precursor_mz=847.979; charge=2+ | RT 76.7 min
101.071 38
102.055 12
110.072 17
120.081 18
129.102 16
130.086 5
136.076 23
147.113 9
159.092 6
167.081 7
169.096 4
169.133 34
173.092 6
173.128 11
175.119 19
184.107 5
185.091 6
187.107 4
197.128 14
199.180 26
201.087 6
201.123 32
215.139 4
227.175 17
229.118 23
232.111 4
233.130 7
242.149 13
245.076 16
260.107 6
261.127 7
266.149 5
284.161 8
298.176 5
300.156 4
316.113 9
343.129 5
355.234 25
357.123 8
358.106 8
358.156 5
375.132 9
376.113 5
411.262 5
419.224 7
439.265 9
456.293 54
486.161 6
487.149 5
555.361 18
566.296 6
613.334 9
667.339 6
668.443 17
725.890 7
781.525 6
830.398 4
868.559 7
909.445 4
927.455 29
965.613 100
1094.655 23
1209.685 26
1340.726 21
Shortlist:
1. LLQMDEPSIIVPALR - very strong
Mods: none; Formula: C76H131N19O22S; Matched intensity: 67%; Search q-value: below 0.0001; From protein: Importin subunit alpha (Pen, P52295); Residues: 290-304; Taxon: Drosophila melanogaster; Measured neutral mass: 1693.943 Da; Order not fixed by the main ion series: P12-L14
Peaks accounted for: 101.071 -> imm Q | 102.055 -> imm E | 167.081 -> internal PS-H2O | 169.096 -> internal PA | 169.133 -> internal VP-CO | 173.128 -> internal SI-CO | 175.119 -> y1 | 185.091 -> internal PS | 197.128 -> internal VP | 199.180 -> a2 | 201.123 -> internal SI | 227.175 -> b2 | 232.111 -> internal QM-CO | 242.149 -> internal LQ | 245.076 -> internal DE | 260.107 -> internal QM | 298.176 -> internal PSI | 355.234 -> b3 | 375.132 -> internal QMD | 411.262 -> internal PSII | 439.265 -> y4-NH3 | 456.293 -> y4 | 555.361 -> y5 | 668.443 -> y6 | 725.890 -> y13-H2O^2+ | 781.525 -> y7 | 868.559 -> y8 | 965.613 -> y9 | 1094.655 -> y10 | 1209.685 -> y11 | 1340.726 -> y12

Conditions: The sample derives from Drosophila melanogaster. The protease here was trypsin. Acquisition details: instrument Q Exactive, fragmentation HCD.